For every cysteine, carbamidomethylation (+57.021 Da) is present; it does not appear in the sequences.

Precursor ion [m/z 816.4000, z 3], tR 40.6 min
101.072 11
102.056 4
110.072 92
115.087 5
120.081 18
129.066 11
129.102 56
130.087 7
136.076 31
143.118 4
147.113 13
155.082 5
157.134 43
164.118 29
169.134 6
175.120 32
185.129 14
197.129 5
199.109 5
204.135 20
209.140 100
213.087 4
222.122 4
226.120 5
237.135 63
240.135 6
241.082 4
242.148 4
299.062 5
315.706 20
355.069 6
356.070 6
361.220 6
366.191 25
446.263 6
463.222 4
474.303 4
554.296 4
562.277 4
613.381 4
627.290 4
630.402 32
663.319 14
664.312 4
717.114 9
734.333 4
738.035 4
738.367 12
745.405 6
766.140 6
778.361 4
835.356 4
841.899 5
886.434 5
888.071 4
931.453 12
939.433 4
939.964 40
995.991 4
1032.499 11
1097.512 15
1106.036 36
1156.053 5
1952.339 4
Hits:
1. HVFGQPVKNDQCYEDIRVSR (confidence 90%)
Mods: only the fixed ones
Precursor mass error: -1.2 ppm
Intensity explained: 63%
Protein match: Coronin-1B (CORO1B, Q9BR76)
Residues: 14-33
Residues the ladder does not order: H1-V2, G4-Q5, P6-V7, K8-D10, Q11-D15, I16-R17, V18-S19
Fragment matches: y1 at 175.120; y3 at 361.220; y5 at 630.402; y5²⁺ at 315.706; y10²⁺ at 663.319; y13²⁺ at 841.899; y15²⁺ at 939.964; y17²⁺ at 1032.499; y18²⁺ at 1106.036; b2 at 237.135; y5-NH3 at 613.381; y15-NH3²⁺ at 931.453; y18-NH3²⁺ at 1097.512; b3-H2O at 366.191; b13-H2O²⁺ at 778.361; a2 at 209.140; int. PV-CO at 169.134; int. PV at 197.129; int. QP at 226.120; int. PVKND at 554.296; Imm-Q at 101.072; Imm-E at 102.056; Imm-H at 110.072; Imm-F at 120.081; Imm-Y at 136.076

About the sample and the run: Species sampled: Homo sapiens. Experimental condition: material: primary fibroblasts; treatment: untreated control; extract: nuclear protein fraction; method: LC-MS/MS Q Exactive, data-dependent, label-free. Protease: trypsin. Ion dissociation was performed by HCD.